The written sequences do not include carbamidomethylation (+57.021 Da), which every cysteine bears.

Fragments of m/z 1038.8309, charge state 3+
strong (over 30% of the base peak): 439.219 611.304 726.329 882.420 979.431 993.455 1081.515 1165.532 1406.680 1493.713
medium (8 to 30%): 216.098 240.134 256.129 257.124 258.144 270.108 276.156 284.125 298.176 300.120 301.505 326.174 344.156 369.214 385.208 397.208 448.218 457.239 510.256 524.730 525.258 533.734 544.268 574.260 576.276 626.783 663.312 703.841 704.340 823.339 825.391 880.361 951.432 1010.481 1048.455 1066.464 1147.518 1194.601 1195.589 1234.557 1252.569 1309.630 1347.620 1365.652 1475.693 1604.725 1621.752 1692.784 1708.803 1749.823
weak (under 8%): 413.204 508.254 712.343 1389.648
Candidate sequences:
* KGFDGASCGVSVSIGAQSPDIAQGVDTAYEK - near certain
Calculated monoisotopic mass: 3113.4612 Da
Share of listed intensity explained: 88%
Cleavages seen: 24 of 30
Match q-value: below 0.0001
Measured neutral mass: 3113.471 Da
Peaks accounted for: b4-NH3^2 216.098 | internal-GAQ 257.124 | y2-H2O 258.144 | y2 276.156 | internal-SPD 300.120 | internal-PDI 326.174 | internal-GAQS 344.156 | internal-PDIA 397.208 | y7^2 413.204 | y3 439.219 | b4 448.218 | y4 510.256 | b11-H2O^2 524.730 | b11^2 533.734 | b12-H2O^2 574.260 | b6 576.276 | y5 611.304 | b13^2 626.783 | b7 663.312 | y13^2 703.841 | y13^2 M+1 704.340 | y6 726.329 | b8 823.339 | y7 825.391 | b9 880.361 | y8 882.420 | a10 951.432 | b10 979.431 | y9-NH3 993.455 | y9 1010.481 | b11-H2O 1048.455 | b11 1066.464 | y10 1081.515 | b12-H2O 1147.518 | b12 1165.532 | y11 1194.601 | b13-H2O 1234.557 | b13 1252.569 | y12 1309.630 | b14-H2O 1347.620 | b14 1365.652 | y13-NH3 1389.648 | y13 1406.680 | b16-H2O 1475.693 | b16 1493.713 | b17-NH3 1604.725 | b17 1621.752 | b18 1708.803 | y17 1749.823

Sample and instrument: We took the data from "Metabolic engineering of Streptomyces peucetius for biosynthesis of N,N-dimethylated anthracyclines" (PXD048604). Species of origin: Streptomyces peucetius subsp. caesius. Peptides were produced with trypsin as the protease. The instrument in this experiment was Q Exactive HF; ions were fragmented by HCD.